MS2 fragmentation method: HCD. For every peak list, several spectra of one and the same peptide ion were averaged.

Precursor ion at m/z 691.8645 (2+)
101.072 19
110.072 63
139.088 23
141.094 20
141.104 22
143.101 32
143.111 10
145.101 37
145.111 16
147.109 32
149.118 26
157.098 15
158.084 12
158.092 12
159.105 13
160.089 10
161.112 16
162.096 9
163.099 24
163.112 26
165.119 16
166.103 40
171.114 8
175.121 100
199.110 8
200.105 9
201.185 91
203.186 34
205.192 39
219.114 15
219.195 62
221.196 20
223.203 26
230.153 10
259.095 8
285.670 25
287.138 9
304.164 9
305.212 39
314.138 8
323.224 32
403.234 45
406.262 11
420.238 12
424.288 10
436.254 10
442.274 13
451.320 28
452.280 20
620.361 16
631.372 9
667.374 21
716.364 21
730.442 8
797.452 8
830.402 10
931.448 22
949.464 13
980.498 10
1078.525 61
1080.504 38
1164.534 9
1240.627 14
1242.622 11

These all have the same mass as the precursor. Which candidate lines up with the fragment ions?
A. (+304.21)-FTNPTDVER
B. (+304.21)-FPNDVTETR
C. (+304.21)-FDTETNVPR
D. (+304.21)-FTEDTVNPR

A fits best. Totals of matched b and y ions: 9 for A, 3 for B, 3 for C and 4 for D.

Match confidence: 99%
Peak annotations: 175.121 -> y_1+, 304.164 -> y_2+, 403.234 -> y_3+, 716.364 -> y_6+, 830.402 -> y_7+, 931.448 -> y_8+, 452.280 -> b_1+, 667.374 -> b_3+, 980.498 -> b_6+, 158.092 -> y_1-NH3+, 287.138 -> y_2-NH3+, 424.288 -> a_1+, 305.212 -> cleaved tag